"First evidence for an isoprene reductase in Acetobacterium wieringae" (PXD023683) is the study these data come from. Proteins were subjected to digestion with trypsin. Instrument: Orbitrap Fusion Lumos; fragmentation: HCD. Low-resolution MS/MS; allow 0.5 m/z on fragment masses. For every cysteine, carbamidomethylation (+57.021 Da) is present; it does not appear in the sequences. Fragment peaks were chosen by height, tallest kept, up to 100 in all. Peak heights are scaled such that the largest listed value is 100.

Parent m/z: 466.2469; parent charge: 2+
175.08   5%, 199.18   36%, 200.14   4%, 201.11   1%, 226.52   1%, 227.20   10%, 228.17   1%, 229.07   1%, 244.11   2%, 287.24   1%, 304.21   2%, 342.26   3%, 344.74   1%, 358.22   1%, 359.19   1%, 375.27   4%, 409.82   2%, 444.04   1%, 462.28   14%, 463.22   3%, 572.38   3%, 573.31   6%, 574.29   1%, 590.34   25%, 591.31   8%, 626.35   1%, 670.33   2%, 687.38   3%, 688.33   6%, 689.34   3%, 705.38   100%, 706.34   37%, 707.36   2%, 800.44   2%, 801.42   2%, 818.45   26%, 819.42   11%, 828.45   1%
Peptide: LLDQSAER
Confidence: 0.99
Formula: C38H66N12O15
Theoretical neutral mass: 930.4771 Da
Intensity explained: 93%
Bonds covered: 7 of 7
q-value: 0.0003
Residues whose order the peaks leave open: none
Peaks accounted for: y1 (175.08), a2 (199.18), b2 (227.20), y2 (304.21), b3 (342.26), y3 (375.27), y4 (462.28), y4 iso1 (463.22), y5-18 (572.38), y5-17 (573.31), y5-17 iso1 (574.29), y5 (590.34), y5 iso1 (591.31), y6-18 (687.38), y6-17 (688.33), y6-17 iso1 (689.34), y6 (705.38), y6 iso1 (706.34), y7-17 (801.42), y7 (818.45), y7 iso1 (819.42)